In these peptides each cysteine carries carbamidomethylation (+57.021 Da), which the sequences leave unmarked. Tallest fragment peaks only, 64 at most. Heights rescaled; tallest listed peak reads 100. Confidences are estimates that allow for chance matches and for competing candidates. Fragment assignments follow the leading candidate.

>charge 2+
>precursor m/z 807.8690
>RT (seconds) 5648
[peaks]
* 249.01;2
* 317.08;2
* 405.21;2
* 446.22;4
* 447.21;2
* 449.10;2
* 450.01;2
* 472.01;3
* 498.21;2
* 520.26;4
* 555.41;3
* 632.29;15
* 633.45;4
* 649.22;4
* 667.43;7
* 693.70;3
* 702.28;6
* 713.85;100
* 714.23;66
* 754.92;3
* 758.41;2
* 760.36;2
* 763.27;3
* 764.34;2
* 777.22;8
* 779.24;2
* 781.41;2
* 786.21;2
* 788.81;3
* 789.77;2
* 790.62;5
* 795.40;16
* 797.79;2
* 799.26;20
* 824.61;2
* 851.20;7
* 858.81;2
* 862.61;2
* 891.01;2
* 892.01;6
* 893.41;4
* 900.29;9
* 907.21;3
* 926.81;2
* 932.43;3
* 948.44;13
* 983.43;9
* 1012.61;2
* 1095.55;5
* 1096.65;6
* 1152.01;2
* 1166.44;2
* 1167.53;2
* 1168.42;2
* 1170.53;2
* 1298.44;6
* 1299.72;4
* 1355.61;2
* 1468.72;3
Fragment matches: 317.08 is y3 | 446.22 is y4 | 632.29 is y6 | 763.27 is y7 | 948.44 is y9 | 1095.55 is y10 | 1166.44 is y11 | 713.85 is y13++ | 449.10 is b4 | 520.26 is b5 | 667.43 is b6 | 795.40 is b7 | 983.43 is b9 | 1298.44 is b12 | 1355.61 is b13 | 1468.72 is b14 | 649.22 is b6-H2O | 777.22 is b7-H2O | 633.45 is y6 isotope
Call: TSPYAFQGMGEEGLK
Estimated confidence: high
Not ruled out: none in contention
Mods: none
Elemental formula: C71H107N17O24S
Precursor error: -10.0 ppm
Matched intensity: 51%
Bond coverage: 11 of 14
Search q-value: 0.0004
Protein match: Phospho-2-dehydro-3-deoxyheptonate aldolase (dsmv_1982, S7V4L9)
Position in protein: 134-148
Neutral mass: 1613.723 Da
Order not fixed by the main ion series: T1-S2, P3-Y4, G10-E11

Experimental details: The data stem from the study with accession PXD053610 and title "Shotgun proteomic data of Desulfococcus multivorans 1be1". Sample from Desulfococcus multivorans DSM 2059. Proteogenomic study of how Desulfobacteraceae sulfate-reducing bacteria achieve nutritional versatility. Desulfococcus multivorans 1be1 was grown on many single substrates (17 conditions), and whole-cell soluble proteomes from three biological replicates per substrate were profiled by shotgun LC-MS/MS to find substrate-specific and constitutive proteins. Experimental condition: strain: 1be1 (DSM 2059); material: cells; extract: whole-cell lysate, tryptic digest (soluble proteins, shotgun). Proteins were cut into peptides with trypsin. Note that the instrument was Bruker Daltonics amaZon series. The fragment scans are low resolution (about ±0.5 m/z).